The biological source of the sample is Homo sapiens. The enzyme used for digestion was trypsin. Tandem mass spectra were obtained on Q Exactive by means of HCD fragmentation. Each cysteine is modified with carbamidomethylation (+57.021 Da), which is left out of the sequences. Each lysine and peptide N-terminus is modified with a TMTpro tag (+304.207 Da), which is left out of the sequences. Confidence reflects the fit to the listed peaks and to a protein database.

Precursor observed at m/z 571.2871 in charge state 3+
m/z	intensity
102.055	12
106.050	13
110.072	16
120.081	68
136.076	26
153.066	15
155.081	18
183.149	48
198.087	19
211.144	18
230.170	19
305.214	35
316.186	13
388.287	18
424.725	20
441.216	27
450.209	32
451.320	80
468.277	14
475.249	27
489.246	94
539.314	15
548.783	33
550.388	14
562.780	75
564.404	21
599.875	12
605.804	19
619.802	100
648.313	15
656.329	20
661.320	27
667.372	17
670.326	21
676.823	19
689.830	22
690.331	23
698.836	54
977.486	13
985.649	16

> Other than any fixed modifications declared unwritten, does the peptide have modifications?
No modifications to list.

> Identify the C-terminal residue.
S, serine.

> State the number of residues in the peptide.
12 residues.

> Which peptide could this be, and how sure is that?
REEEEFNTGPLS, 99%

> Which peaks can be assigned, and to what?
619.80 is b7 2+; 489.25 is b5 2+; 562.78 is b6 2+; 120.08 is imm. F; 698.84 is b9 2+; 183.15 is internal PL-CO; 305.21 is intact tag; 661.32 is b8-H2O 2+; 690.33 is b9-H2O 2+ isotope; 689.83 is b9-H2O 2+; 670.33 is b8 2+; 424.73 is b4 2+; 155.08 is internal GP; 211.14 is internal PL; 977.49 is b5; 106.05 is y1; 316.19 is y3; 102.06 is imm. E

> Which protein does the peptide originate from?
Small nuclear ribonucleoprotein Sm D2 (SNRPD2, P62316), residues 19 to 30.

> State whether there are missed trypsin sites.
1 (after R1).

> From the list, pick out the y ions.
y1 and y3.

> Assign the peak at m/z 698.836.
It is b9 2+ at m/z 698.836: the first 9 residues (REEEEFNTG), charge 2+.